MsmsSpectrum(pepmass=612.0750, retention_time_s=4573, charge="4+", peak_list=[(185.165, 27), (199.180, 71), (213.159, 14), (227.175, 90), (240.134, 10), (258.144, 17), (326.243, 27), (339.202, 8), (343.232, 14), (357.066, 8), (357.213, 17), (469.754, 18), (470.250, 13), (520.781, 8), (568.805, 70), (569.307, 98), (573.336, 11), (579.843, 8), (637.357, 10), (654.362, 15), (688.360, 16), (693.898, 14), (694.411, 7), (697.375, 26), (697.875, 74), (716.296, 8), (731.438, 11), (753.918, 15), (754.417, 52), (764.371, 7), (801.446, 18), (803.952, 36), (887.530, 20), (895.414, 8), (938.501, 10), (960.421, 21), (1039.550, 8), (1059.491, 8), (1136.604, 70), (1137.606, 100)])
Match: SMERDPPFVLDASLGVISRVEK
Conf.: very likely, 90%
Modifications: none | Molecular formula: C107H177N29O34S | Calculated monoisotopic mass: 2444.2733 Da | Precursor error: -1.0 ppm | Matched intensity: 12% | Backbone bonds with an ion: 7 of 21 | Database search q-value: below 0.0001
Fragment ions:
258.144,y2-H2O
357.213,y3-H2O
579.843,y11(2+)
637.357,y12(2+)
693.898,y13(2+)
716.296,b6
731.438,y6
887.530,y8
960.421,b8
1059.491,b9
Probable co-eluting peptide: LLVISGIPTHLDEAVVR [z=3] - b2 227.175, b3 326.243, y5 573.336, y6 688.360, y7 801.446, y8 938.501, y9 1039.550, y10 1136.604

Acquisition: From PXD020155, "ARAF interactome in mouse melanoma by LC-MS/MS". The analysed material came from Mus musculus. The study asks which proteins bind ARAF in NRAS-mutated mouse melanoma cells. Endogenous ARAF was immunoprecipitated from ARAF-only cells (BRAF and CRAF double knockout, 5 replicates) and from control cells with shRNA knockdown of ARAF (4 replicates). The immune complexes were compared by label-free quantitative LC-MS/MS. Conditions of this sample: strain: NRAS-mutated mouse melanoma cells; material: cultured melanoma cells; medium: HAM F-12 with 10% fetal bovine serum; extract: anti-ARAF immunoprecipitation, on-bead tryptic digest. The sample was digested using trypsin. MS instrument: Q Exactive HF-X | fragmentation: HCD.